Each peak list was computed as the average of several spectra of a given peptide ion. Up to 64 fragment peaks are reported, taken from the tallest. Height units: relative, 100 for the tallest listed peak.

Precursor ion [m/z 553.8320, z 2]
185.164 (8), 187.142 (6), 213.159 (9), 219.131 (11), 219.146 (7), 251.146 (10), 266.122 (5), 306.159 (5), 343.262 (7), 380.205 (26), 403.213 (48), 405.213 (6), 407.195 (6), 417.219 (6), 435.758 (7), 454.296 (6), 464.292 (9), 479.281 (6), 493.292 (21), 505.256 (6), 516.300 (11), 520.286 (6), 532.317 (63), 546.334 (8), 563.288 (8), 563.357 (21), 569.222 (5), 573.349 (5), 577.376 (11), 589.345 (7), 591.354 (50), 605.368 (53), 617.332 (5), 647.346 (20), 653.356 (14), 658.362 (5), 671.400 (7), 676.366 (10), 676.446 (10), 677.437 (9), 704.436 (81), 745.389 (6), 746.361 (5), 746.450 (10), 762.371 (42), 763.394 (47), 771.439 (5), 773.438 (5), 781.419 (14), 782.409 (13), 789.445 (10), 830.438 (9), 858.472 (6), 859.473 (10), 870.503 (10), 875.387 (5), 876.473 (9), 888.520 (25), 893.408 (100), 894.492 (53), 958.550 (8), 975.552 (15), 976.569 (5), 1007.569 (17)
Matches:
1) VLLQHIPSSL (99%)
Modified residues: none
Monoisotopic mass: 1105.6495 Da
Cleavages seen: 9 of 9
Residues the ladder does not order: none
Matched peaks: {"704.44": "b6", "894.49": "y8", "591.35": "b5", "403.21": "y4", "763.39": "y7-H2O", "888.52": "b8", "563.36": "a5", "1007.57": "y9", "975.55": "b9", "781.42": "y7", "653.36": "y6", "782.41": "y7 isotope", "219.13": "y2", "516.30": "y5", "676.45": "a6", "251.15": "int HI", "870.50": "b8-H2O", "213.16": "b2", "876.47": "y8-H2O", "185.16": "a2", "435.76": "b8-H2O++", "479.28": "b9-H2O++", "454.30": "b4", "306.16": "y3", "976.57": "b9 isotope", "573.35": "b5-H2O", "266.12": "int QH"}

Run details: The sample under study is from Zea mays. Note that fragmentation was by CID.